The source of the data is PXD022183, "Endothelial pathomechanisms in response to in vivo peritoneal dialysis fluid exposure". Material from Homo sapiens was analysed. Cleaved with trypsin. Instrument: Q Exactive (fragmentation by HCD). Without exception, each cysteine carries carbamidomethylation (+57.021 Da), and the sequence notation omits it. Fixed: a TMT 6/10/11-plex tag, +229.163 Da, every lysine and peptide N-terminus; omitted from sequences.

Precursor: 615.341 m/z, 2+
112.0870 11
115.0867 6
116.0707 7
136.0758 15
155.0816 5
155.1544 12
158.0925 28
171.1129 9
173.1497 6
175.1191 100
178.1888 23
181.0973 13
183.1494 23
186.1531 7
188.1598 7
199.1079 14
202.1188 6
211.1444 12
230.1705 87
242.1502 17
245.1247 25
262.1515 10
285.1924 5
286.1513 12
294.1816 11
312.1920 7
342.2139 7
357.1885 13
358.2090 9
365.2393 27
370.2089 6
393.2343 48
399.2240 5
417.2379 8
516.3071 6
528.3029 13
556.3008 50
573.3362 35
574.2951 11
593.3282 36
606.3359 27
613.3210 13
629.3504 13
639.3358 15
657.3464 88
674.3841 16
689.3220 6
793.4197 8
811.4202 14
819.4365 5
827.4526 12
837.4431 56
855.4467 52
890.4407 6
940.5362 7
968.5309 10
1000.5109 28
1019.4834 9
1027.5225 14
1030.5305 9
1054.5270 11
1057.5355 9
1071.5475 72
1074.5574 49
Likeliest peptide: YYTPTISR
How sure: very high, 99%
Mods: only the fixed ones
Intensity explained: 63%
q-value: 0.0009
Source protein: Proteasome subunit beta type-2 (PSMB2, P49721)
Protein positions: 146-153
Taxon: Homo sapiens
Order taken from the database: P4-T5
Peak identities: 175.1191 -> y1; 657.3464 -> b3; 230.1705 -> tag ion; 837.4431 -> y7; 855.4467 -> b5; 556.3008 -> b2; 393.2343 -> b1; 573.3362 -> y5; 158.0925 -> y1-NH3; 606.3359 -> p-H2O^2; 365.2393 -> a1; 245.1247 -> y2-NH3; 674.3841 -> y6; 639.3358 -> b3-H2O; 136.0758 -> imm(Y); 199.1079 -> TP internal; 528.3029 -> a2; 181.0973 -> TP-H2O internal; 629.3504 -> a3; 827.4526 -> a5; 294.1816 -> PTI-H2O internal; 112.0870 -> imm(R-NH3); 262.1515 -> y2; 968.5309 -> b6; 358.2090 -> y3-NH3; 171.1129 -> TP-CO internal; 940.5362 -> a6; 312.1920 -> PTI internal; 819.4365 -> y7-H2O; 399.2240 -> PTIS internal